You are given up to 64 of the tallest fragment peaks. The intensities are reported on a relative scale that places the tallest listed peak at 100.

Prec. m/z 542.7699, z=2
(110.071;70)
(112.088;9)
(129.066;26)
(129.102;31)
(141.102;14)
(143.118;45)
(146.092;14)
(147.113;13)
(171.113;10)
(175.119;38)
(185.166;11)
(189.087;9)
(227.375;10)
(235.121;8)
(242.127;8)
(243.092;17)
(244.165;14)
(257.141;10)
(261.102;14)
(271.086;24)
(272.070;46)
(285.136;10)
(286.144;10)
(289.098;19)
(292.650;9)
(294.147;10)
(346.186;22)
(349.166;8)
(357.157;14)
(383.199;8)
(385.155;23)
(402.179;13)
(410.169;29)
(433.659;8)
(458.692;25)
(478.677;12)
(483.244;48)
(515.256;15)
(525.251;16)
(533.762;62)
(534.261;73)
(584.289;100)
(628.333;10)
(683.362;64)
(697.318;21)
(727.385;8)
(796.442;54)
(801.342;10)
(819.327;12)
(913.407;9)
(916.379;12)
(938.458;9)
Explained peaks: 584.289: y5 | 534.261: p-NH3(2+) | 110.071: imm H | 683.362: y6 | 533.762: p-H2O(2+) | 796.442: y7 | 483.244: y4 | 272.070: b2-NH3 | 175.119: y1 | 271.086: b2-H2O | 385.155: b3-NH3 | 346.186: y3 | 289.098: b2 | 261.102: a2 | 402.179: b3 | 112.088: imm R-NH3 | 938.458: y8-H2O | 292.650: y5(2+) | 242.127: y4(2+)
Putative peptide: QC[+57.0215]LVTHNGR
Posterior probability: 99%
Theoretical neutral mass: 1083.5244 Da; Error: +0.8 ppm; Intensity explained: 60%; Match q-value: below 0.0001; Observed mass: 1083.525 Da; Residues the ladder does not order: Q1-C2, N7-G8

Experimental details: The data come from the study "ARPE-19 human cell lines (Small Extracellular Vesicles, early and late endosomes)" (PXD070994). Sample species: Homo sapiens. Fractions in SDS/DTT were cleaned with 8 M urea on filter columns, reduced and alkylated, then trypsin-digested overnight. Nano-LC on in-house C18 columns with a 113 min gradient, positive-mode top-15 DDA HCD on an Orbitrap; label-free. Conditions of this sample: strain: ARPE-19; material: late endosomes; genotype: wild type. Proteins were subjected to digestion with trypsin. Run on Q Exactive HF.